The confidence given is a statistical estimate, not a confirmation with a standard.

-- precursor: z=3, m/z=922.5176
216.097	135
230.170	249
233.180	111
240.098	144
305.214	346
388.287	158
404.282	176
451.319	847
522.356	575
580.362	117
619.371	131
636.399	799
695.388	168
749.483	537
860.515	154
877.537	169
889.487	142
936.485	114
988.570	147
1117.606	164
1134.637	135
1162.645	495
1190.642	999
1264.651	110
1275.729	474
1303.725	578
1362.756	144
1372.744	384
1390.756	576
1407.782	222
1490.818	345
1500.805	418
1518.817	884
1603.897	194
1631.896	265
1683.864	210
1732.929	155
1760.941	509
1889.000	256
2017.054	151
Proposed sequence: [+304.2071]-LRENSASQISQLEQQLNAK[+304.2071]
Reliability: very strong
Monoisotopic mass: 2764.5329 Da | Intensity explained: 85% | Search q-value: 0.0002 | Protein's organism: Mus musculus | Neutral mass: 2764.531 Da
Identified fragments:
451.319	y1 +K[+304.2071]
522.356	y2 +A
636.399	y3 +N
749.483	y4 +L
877.537	y5 +Q
1134.637	y7 +EQ
1190.642	b8
1303.725	b9 +I
1390.756	b10 +S
1518.817	b11 +Q
1631.896	b12 +L
1760.941	b13 +E
1889.000	b14 +Q
2017.054	b15 +Q
619.371	y3-NH3
860.515	y5-NH3
988.570	y6-NH3
1117.606	y7-NH3
1372.744	b10-H2O
1500.805	b11-H2O
936.485	b14-NH3++
1162.645	a8
1275.729	a9
1362.756	a10
1490.818	a11
1603.897	a12
216.097	int SQ
305.214	cleaved tag

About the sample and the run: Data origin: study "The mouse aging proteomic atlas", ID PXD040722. The biological source of the sample is Mus musculus. Protease for the digest: trypsin. What were the spectra measured on? Orbitrap Fusion Lumos.